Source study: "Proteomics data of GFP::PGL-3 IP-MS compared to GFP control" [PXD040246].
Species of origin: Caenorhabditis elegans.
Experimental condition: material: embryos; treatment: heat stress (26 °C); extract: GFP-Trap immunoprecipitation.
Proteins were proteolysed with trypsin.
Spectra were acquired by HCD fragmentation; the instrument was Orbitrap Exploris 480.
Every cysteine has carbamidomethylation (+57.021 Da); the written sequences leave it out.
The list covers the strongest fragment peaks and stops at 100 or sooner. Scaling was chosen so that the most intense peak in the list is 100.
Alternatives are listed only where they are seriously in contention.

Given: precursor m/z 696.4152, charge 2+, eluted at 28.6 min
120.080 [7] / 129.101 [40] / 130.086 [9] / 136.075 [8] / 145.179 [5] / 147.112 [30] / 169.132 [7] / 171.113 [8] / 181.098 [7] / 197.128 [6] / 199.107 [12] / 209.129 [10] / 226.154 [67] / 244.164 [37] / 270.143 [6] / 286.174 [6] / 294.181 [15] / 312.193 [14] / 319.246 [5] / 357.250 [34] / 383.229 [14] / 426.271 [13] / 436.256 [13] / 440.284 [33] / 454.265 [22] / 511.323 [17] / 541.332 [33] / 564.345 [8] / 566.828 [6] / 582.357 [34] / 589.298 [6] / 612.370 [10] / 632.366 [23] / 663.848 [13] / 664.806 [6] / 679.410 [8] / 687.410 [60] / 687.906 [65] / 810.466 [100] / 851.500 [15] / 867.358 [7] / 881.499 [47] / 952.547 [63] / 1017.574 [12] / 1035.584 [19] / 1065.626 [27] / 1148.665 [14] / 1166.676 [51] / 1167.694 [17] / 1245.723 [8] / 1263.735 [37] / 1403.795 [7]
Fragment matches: y1-H2O (129.101); y1-NH3 (130.086); y1 (147.112); internal-PT-CO (171.113); internal-PT-H2O (181.098); internal-PT (199.107); b2-NH3 (209.129); b2 (226.154); internal-APT (270.143); internal-TIA (286.174); internal-PTI-H2O (294.181); internal-PTI (312.193); y3 (357.250); internal-PTIA (383.229); y4-H2O (426.271); b4 (440.284); internal-PTIAA (454.265); b5 (511.323); y5 (541.332); b6-H2O (564.345); b12²⁺ (566.828); b6 (582.357); y6 (612.370); y13²⁺ (632.366); b7 (679.410); parent-H2O²⁺ (687.410); parent-NH3²⁺ (687.906); y8 (810.466); b9 (851.500); y9 (881.499); y10 (952.547); b11-H2O (1017.574); b11 (1035.584); y11 (1065.626); y12-H2O (1148.665); y12 (1166.676); b13 (1245.723); y13 (1263.735)
Peptide: KPTIAAPTAPSPIK
Match confidence: 0.99
Modifications: none; Chemical formula: C64H110N16O18; Error: -1.8 ppm; Species: Caenorhabditis elegans; Residues the ladder does not order: P10-S11